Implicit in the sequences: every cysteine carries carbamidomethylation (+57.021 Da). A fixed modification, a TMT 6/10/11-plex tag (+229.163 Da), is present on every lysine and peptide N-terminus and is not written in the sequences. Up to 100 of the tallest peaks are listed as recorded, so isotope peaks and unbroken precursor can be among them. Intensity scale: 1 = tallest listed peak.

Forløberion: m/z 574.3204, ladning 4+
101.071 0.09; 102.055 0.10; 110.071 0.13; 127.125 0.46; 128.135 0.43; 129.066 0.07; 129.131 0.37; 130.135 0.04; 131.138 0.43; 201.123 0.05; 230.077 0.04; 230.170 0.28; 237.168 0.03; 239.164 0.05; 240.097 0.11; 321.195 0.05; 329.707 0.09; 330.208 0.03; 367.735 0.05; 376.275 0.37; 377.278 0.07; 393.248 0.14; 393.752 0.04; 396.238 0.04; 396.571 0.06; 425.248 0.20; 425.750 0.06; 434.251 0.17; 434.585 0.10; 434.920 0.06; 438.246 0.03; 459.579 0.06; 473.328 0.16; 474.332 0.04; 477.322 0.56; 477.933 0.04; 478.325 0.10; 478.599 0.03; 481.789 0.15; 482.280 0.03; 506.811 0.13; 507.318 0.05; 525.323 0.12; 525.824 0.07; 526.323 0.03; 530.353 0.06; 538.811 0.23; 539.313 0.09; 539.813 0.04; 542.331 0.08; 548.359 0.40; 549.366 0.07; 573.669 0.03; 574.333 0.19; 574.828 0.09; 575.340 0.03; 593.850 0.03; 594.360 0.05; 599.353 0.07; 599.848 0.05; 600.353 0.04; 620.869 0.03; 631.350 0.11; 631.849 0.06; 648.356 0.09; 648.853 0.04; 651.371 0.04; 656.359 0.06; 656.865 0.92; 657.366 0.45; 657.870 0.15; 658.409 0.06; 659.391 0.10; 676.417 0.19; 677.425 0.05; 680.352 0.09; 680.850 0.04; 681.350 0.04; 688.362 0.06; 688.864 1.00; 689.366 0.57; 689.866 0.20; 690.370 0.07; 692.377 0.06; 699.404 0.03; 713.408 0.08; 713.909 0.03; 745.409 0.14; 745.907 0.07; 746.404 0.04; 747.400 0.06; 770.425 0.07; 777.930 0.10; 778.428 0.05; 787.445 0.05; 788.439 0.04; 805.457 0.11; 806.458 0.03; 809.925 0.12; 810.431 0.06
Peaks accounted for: 376.275 (y(1) +K), 477.322 (y(2) +T), 239.164 (y(2)++), 548.359 (y(3) +A), 676.417 (y(4) +Q), 805.457 (y(5) +E), 367.735 (b(2)++ +M[Oxidation]K), 425.248 (b(3)++ +D), 481.789 (b(4)++ +L), 538.811 (b(5)++ +N), 631.350 (b(7)++ +AN), 688.864 (b(8)++ +D), 745.409 (b(9)++ +I), 809.925 (b(10)++ +E), 530.353 (y(3)-H2O), 658.409 (y(4)-H2O), 659.391 (y(4)-NH3), 329.707 (y(4)-H2O++), 787.445 (y(5)-H2O), 680.352 (b(8)-NH3++), 230.077 (int(ND)), 101.071 (immonium Q), 102.055 (immonium E), 230.170 (intact tag), 127.125 (tag reporter), 128.135 (tag reporter), 129.131 (tag reporter), 130.135 (tag reporter), 131.138 (tag reporter), 330.208 (y(4)-H2O++ M+1), 377.278 (y(1) M+1), 425.750 (b(3)++ M+1), 478.325 (y(2) M+1), 539.313 (b(5)++ M+1), 539.813 (b(5)++ M+2), 549.366 (y(3) M+1), 631.849 (b(7)++ M+1), 677.425 (y(4) M+1), 680.850 (b(8)-NH3++ M+1), 681.350 (b(8)-NH3++ M+2), 689.366 (b(8)++ M+1), 689.866 (b(8)++ M+2), 690.370 (b(8)++ M+3), 745.907 (b(9)++ M+1), 746.404 (b(9)++ M+2), 806.458 (y(5) M+1), 810.431 (b(10)++ M+1)
Sequence: M[Oxidation]KDLNANDIEQATK
Match confidence: 99%
Alternative assignments: none in contention
Modified residues: oxidation on M1 | Formula: C89[13C]12H171N22[15N]3O32S | Protein's organism: Qipengyuania flava

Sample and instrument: The sample was prepared from Qipengyuania flava. The sample: strain: 21-3; genome: CP032228; material: cells; genotype: wild type; medium: 2216E marine broth in artificial seawater. enzyme=trypsin. Instrument = Q Exactive Plus; fragmentation = HCD.